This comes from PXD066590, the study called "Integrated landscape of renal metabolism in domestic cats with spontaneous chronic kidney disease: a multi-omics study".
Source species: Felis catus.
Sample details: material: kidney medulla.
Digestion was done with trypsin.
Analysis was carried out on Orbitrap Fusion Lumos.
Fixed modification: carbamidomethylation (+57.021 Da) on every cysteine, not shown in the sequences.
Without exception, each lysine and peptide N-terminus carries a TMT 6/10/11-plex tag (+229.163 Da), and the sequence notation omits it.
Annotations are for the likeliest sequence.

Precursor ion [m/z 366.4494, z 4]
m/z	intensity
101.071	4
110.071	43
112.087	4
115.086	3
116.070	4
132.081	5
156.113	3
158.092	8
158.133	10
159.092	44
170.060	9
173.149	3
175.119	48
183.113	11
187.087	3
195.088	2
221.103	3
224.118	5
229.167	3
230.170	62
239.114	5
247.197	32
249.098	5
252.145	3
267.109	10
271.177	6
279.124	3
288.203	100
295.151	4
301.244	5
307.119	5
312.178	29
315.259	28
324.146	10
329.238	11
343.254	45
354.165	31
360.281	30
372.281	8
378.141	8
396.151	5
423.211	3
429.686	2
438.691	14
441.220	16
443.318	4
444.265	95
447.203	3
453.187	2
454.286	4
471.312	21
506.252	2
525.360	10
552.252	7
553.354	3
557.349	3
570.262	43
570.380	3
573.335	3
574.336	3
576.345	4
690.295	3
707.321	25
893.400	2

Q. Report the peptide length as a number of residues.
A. It has 9 residues.

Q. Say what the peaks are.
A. y1 175.119, y2 312.178, y3 441.220, y4 570.262, y5 707.321, y5 2+ 354.165, y6 893.400, y6 2+ 447.203, b1 343.254, b2 471.312, b3 570.380, y1-NH3 158.092, y2-NH3 295.151, y3-H2O 423.211, y4-H2O 552.252, y5-NH3 690.295, y6-NH3 2+ 438.691, b2-NH3 454.286, b3-NH3 553.354, a1 315.259, a2 443.318, internal HE-CO 239.114, internal HE-H2O 249.098, internal HE 267.109, internal WH 324.146, internal HEE-H2O 378.141, internal HEE 396.151, internal WHE 453.187, imm Q 101.071, imm H 110.071, imm R-NH3 112.087, imm W 159.092, cleaved tag 230.170

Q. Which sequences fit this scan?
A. IQVWHEEHR
Confidence: 0.99

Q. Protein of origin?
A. FERM domain-containing protein (MSN, A0ABI7X2K5), residues 248 to 256.

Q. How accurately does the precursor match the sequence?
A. By calculation the m/z is 366.4493, which means an error of +0.3 ppm.

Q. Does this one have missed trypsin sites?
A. It has none.